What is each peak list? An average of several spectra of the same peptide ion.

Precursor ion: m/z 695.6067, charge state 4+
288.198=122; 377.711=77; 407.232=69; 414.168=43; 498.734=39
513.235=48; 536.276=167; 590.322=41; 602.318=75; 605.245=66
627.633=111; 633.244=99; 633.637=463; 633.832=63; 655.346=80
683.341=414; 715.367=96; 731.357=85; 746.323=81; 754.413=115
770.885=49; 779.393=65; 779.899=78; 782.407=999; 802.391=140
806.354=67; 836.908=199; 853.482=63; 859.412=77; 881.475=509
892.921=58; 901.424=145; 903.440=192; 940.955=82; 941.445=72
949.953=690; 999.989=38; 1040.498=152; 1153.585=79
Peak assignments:
m/z 288.198: y2
m/z 407.232: b4
m/z 414.168: internal HEF
m/z 513.235: internal HEFV
m/z 536.276: b5
m/z 602.318: y5
m/z 633.244: internal PEDQY
m/z 633.637: y16(3+)
m/z 633.832: y11(2+)
m/z 655.346: a6
m/z 683.341: b6
m/z 715.367: y12(2+)
m/z 731.357: y6
m/z 746.323: internal PEDQYI
m/z 754.413: a7
m/z 770.885: y13-NH3(2+)
m/z 779.393: y13(2+)
m/z 779.899: y13(2+)+i
m/z 782.407: b7
m/z 802.391: y7
m/z 836.908: y14(2+)
m/z 853.482: a8
m/z 881.475: b8
m/z 892.921: y15-NH3(2+)
m/z 901.424: y15(2+)
m/z 903.440: y8
m/z 940.955: y16-H2O(2+)
m/z 941.445: y16-NH3(2+)
m/z 949.953: y16(2+)
m/z 1040.498: y9
m/z 1153.585: y10
Hits:
* GVIHEFVVPEDQYILHTAEAQDIR | firm, 99%

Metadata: The sample originates from Zea mays. The fragmentation method was CID.